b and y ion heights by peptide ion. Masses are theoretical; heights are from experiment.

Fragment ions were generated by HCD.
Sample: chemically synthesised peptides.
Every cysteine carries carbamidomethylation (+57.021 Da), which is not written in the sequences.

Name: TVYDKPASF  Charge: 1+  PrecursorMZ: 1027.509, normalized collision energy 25
201.1234 (9399) = b2
253.1183 (700) = y2
364.1867 (3601) = b3
421.2082 (5498) = y4
479.2137 (10000) = b4
549.3031 (6401) = y5
607.3086 (10000) = b5
664.3301 (3101) = y6
704.3614 (2200) = b6
775.3985 (3899) = b7
827.3934 (5098) = y7
862.4305 (4900) = b8

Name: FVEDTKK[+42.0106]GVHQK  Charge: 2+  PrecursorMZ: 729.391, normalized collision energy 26
247.1441 (4600) = b2
275.1714 (2600) = y2
376.1867 (800) = b3
412.2303 (3401) = y3
484.2878 (2700) = y8²⁺
491.2137 (2400) = b4
511.2987 (700) = y4
541.8013 (3501) = y9²⁺
568.3202 (3899) = y5
592.3090 (800) = b10²⁺
606.3226 (10000) = y10²⁺
655.8568 (3000) = y11²⁺
656.3383 (8599) = b11²⁺
738.4257 (3601) = y6
866.5207 (2000) = y7
890.4618 (2700) = b7
947.4833 (700) = b8
967.5684 (3301) = y8
1046.5516 (2300) = b9
1082.5953 (2800) = y9
1183.6106 (3401) = b10
1211.6378 (4399) = y10

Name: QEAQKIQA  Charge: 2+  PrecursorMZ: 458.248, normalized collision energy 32
258.1085 (600) = b2
329.1456 (200) = b3
413.7245 (3201) = b7²⁺
587.3511 (3701) = y5
658.3882 (10000) = y6
787.4308 (2100) = y7

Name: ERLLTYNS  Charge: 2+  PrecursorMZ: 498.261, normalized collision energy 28
106.0499 (2000) = y1
220.0928 (3301) = y2
286.1510 (500) = b2
307.1870 (200) = b5²⁺
383.1561 (400) = y3
388.7187 (100) = b6²⁺
399.2350 (600) = b3
445.7402 (200) = b7²⁺
484.2038 (200) = y4
512.3191 (4199) = b4
613.3668 (8501) = b5
776.4301 (10000) = b6
890.4730 (3301) = b7

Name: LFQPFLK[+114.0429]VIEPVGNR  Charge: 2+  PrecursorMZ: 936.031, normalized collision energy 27
175.1190 (700) = y1
261.1598 (1801) = b2
346.1833 (1000) = y3
389.2183 (2700) = b3
486.2711 (500) = b4
542.3045 (5498) = y5
633.3395 (400) = b5
671.3471 (2500) = y6
741.9250 (10000) = y12²⁺
746.4236 (1100) = b6
784.4312 (3201) = y7
805.9543 (1000) = y13²⁺
879.4885 (1400) = y14²⁺
883.4996 (3999) = y8
988.5615 (1000) = b7
1087.6299 (900) = b8
1125.6375 (2900) = y9
1200.7140 (600) = b9
1238.7216 (1500) = y10
1329.7566 (1000) = b10
1482.8428 (6899) = y12

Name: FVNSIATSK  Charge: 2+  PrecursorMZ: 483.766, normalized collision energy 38
147.1128 (4600) = y1
234.1448 (6602) = y2
247.1441 (2700) = b2
335.1925 (8799) = y3
361.1870 (500) = b3
406.2296 (9600) = y4
519.3137 (3000) = y5
606.3457 (3799) = y6
720.3887 (10000) = y7
819.4570 (1500) = y8

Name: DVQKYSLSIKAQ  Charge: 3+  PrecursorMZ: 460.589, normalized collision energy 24
147.0764 (600) = y1
215.1026 (3000) = b2
218.1135 (400) = y2
230.1499 (300) = y4²⁺
273.6659 (2100) = y5²⁺
330.2080 (600) = y6²⁺
343.1612 (600) = b3
346.2085 (2400) = y3
361.1794 (800) = b6²⁺
417.7214 (300) = b7²⁺
455.2556 (500) = y8²⁺
459.2926 (3000) = y4
461.2375 (800) = b8²⁺
471.2562 (200) = b4
519.3031 (1700) = y9²⁺
546.3246 (10000) = y5
583.3324 (9302) = y10²⁺
617.3455 (200) = b11²⁺
634.3195 (700) = b5
659.4086 (1100) = y6
721.3515 (3799) = b6
746.4407 (600) = y7
834.4356 (800) = b7
909.5040 (600) = y8
921.4677 (200) = b8

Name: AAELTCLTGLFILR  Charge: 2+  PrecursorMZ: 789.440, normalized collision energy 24
143.0815 (2800) = b2
175.1190 (1700) = y1
272.1241 (8301) = b3
288.2030 (2600) = y2
385.2082 (3301) = b4
401.2871 (2300) = y3
486.2558 (3401) = b5
546.8154 (600) = y9²⁺
548.3555 (4600) = y4
597.3392 (1100) = y10²⁺
646.2865 (1600) = b6
653.8812 (1400) = y11²⁺
661.4396 (1500) = y5
718.4025 (800) = y12²⁺
718.4610 (8101) = y6
753.9211 (200) = y13²⁺
759.3705 (1600) = b7
819.5087 (10000) = y7
860.4182 (1400) = b8
917.4397 (600) = b9
932.5928 (5200) = y8
1030.5238 (900) = b10
1092.6234 (8701) = y9
1177.5922 (600) = b11
1193.6711 (9102) = y10
1290.6763 (400) = b12
1306.7551 (1801) = y11
1403.7603 (100) = b13
1435.7977 (300) = y12

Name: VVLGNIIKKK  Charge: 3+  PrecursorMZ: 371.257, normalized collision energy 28
147.1128 (1899) = y1
199.1441 (3201) = b2
275.2078 (1700) = y2
315.2391 (200) = y5²⁺
372.2605 (1100) = y6²⁺
400.7713 (3401) = y7²⁺
403.3027 (1899) = y3
457.3133 (10000) = y8²⁺
506.8475 (2200) = y9²⁺
516.3868 (3501) = y4
629.4709 (1300) = y5
743.5138 (1400) = y6
800.5353 (6499) = y7
913.6193 (700) = y8

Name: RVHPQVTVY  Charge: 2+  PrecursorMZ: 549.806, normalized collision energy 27
182.0812 (8335) = y1
281.1496 (3000) = y2
309.6772 (4666) = b5²⁺
359.2114 (5332) = b6²⁺
382.1973 (1000) = y3
393.2357 (7998) = b3
409.7352 (10000) = b7²⁺
459.2694 (2333) = b8²⁺
618.3470 (2333) = b5
706.3770 (2333) = y6
717.4155 (3999) = b6
818.4631 (5332) = b7
917.5316 (2000) = b8

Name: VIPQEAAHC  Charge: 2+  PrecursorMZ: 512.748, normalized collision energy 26
179.0485 (300) = y1
213.1598 (800) = b2
316.1074 (300) = y2
406.6714 (10000) = y7²⁺
587.2242 (500) = y5
715.2828 (400) = y6
812.3356 (3401) = y7

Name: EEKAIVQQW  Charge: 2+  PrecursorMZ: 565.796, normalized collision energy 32
205.0972 (10000) = y1
259.0925 (700) = b2
333.1557 (3401) = y2
335.6921 (200) = b6²⁺
387.1874 (1000) = b3
399.7214 (300) = b7²⁺
458.2245 (3799) = b4
461.2143 (700) = y3
560.2827 (300) = y4
571.3086 (3799) = b5
670.3770 (2600) = b6
798.4356 (1700) = b7
872.4988 (700) = y7
926.4942 (1000) = b8

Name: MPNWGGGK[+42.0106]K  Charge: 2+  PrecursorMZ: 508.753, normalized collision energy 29
147.1128 (500) = y1
229.1005 (800) = b2
317.2183 (200) = y2
337.6847 (100) = y6²⁺
343.1435 (900) = b3
374.2398 (100) = y3
394.7061 (200) = y7²⁺
431.2613 (700) = y4
443.2325 (10000) = y8²⁺
488.2827 (3899) = y5
529.2228 (300) = b4
674.3621 (2700) = y6
788.4050 (3401) = y7
885.4577 (3401) = y8

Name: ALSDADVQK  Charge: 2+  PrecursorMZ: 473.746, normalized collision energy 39
147.1128 (3606) = y1
185.1284 (9834) = b2
272.1605 (492) = b3
275.1714 (10000) = y2
374.2398 (7212) = y3
387.1874 (164) = b4
489.2667 (3115) = y4
560.3038 (6392) = y5
675.3308 (2788) = y6
762.3629 (9834) = y7
875.4469 (328) = y8